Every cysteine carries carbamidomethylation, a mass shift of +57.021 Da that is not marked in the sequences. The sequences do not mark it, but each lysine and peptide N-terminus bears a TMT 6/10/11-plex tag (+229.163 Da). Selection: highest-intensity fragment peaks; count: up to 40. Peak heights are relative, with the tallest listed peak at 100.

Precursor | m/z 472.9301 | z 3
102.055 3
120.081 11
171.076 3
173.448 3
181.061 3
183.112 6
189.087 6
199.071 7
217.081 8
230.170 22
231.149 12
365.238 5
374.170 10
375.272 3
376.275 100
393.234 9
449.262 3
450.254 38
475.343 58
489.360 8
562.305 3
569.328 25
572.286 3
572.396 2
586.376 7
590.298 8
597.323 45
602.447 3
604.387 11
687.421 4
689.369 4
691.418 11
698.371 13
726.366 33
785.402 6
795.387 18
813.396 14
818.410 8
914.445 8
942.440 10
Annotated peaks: imm E = 102.055, imm F = 120.081, internal-ES-CO = 189.087, internal-ES-H2O = 199.071, internal-ES = 217.081, intact tag = 230.170, a1+ = 365.238, y1+ = 376.275, b1+ = 393.234, b2+ = 450.254, y2+ = 475.343, a3+ = 569.328, y3-H2O+ = 586.376, b3+ = 597.323, y3+ = 604.387, y4+ = 691.418, a4+ = 698.371, b4+ = 726.366, a5+ = 785.402, b5-H2O+ = 795.387, b5+ = 813.396, a6+ = 914.445, b6+ = 942.440
Best hit: YGFESEVK
Probability: 99%
Modifications: only the fixed ones
Elemental formula: C60[13C]8H103N11[15N]2O19
Calculated monoisotopic mass: 1415.7702 Da
Precursor mass error: -1.2 ppm
Explained intensity: 85%
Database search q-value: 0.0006
Stretches of unproven order: none

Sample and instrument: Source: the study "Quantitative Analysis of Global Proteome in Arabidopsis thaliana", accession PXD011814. Organism: Arabidopsis thaliana. Proteolysis was carried out with trypsin. Run on Q Exactive, fragmented with HCD.